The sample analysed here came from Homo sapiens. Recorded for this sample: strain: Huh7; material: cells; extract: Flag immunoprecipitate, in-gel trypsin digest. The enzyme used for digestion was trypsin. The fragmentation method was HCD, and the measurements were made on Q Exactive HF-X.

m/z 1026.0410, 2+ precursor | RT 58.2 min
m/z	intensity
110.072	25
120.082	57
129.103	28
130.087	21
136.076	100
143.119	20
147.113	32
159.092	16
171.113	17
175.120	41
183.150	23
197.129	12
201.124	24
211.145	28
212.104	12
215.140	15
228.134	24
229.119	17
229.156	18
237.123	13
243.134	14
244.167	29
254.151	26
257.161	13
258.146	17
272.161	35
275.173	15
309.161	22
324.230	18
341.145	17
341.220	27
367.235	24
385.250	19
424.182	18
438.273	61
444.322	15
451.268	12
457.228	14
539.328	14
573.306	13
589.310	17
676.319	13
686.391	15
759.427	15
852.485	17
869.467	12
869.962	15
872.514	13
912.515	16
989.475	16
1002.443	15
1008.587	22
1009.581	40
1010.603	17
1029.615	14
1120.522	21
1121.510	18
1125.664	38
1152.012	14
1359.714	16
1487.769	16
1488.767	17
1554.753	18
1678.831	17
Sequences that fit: {"GLTLIELWEGLTVDDVQK + a sodium ion in place of a proton (+21.982 Da) (site open)": "40%"}
Assigned peaks:
y1: 147.113
y2: 275.173
b2: 171.113
b3: 272.161
b4: 385.250
y1-H2O: 129.103
y1-NH3: 130.087
y2-H2O: 257.161
y2-NH3: 258.146
b3-H2O: 254.151
b4-H2O: 367.235
a2: 143.119
a3: 244.167
imm W: 159.092